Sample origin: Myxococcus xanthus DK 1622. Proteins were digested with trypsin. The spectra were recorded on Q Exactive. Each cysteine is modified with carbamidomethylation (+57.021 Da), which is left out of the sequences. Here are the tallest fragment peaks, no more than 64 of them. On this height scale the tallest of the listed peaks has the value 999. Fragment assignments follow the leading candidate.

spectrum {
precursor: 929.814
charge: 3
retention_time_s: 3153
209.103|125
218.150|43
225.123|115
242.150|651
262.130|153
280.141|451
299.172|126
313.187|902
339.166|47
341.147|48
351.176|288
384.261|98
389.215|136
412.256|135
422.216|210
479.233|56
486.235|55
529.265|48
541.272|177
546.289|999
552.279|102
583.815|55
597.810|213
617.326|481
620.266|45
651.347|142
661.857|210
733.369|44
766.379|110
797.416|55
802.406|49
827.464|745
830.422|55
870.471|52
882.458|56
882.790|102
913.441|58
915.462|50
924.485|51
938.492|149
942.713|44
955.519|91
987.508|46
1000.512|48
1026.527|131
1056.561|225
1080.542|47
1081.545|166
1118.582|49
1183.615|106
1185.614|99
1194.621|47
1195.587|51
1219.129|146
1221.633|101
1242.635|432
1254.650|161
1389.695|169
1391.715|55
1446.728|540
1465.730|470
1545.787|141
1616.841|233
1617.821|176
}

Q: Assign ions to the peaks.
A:
- 218.150: y2
- 389.215: y4
- 552.279: y5
- 651.347: y6
- 766.379: y7
- 913.441: y8
- 1026.527: y9
- 1465.730: y13
- 733.369: y13^2+
- 797.416: y14^2+
- 1183.615: y21^2+
- 1219.129: y22^2+
- 1254.650: y23^2+
- 882.458: y24^3+
- 280.141: b3
- 351.176: b4
- 422.216: b5
- 479.233: b6
- 830.422: b9
- 541.272: b11^2+
- 1194.621: b12
- 597.810: b12^2+
- 661.857: b13^2+
- 1118.582: b21^2+
- 1221.633: y11-H2O
- 262.130: b3-H2O
- 242.150: internal AGL
- 313.187: internal AAGL
- 341.147: internal PEN
- 882.790: y24^3+ isotope

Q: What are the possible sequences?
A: AAHAAGLTHHNIKPENVLFDVYGNAK - 99%